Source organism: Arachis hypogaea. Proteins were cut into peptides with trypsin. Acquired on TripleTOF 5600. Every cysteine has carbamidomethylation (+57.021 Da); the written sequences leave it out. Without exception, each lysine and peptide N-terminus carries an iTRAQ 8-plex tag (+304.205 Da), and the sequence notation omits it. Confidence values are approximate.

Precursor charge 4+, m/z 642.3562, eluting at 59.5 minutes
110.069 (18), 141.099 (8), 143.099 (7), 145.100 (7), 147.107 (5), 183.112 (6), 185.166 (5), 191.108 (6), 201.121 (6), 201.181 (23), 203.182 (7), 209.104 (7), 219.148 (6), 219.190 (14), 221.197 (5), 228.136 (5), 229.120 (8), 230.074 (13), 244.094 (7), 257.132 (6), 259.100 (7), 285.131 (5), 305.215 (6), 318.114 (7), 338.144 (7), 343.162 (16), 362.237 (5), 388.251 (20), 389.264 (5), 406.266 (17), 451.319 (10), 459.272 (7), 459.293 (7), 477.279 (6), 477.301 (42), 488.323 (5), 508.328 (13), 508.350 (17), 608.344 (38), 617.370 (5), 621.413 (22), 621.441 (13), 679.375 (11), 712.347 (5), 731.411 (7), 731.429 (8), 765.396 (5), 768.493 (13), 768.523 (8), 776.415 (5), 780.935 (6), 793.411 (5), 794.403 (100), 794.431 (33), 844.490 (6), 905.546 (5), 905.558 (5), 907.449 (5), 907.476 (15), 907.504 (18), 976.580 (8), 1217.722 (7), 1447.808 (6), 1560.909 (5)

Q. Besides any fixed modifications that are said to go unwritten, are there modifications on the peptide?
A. None.

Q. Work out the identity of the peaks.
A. 110.07 (immonium H), 209.10 (AH internal), 228.14 (NL internal), 229.12 (DL internal), 305.22 (intact tag), 318.11 (MAD internal), 338.14 (EAH internal), 343.16 (LDN internal), 406.27 (b1), 451.32 (y1), 459.29 (b2-H2O), 477.30 (b2), 608.34 (b3), 621.41 (y3), 679.38 (b4), 768.49 (y4), 780.94 (y11^2), 794.40 (b5), 905.55 (y5), 907.48 (b6), 976.58 (y6), 1447.81 (y10)

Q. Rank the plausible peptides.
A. TAMADLVLDNLEAHFLGK (99%)

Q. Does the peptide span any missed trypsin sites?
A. Zero.

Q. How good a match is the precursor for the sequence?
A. The mass error is -5.0 ppm, as the calculated m/z is 642.3594.

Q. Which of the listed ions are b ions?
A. b1, b2, b3, b4, b5 and b6.

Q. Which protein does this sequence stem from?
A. glyoxylate reductase (NADP(+)) (Ahy_B09g094879, A0A444XCB6), residues 289 to 306 (not unique: other genes encoding it, 1).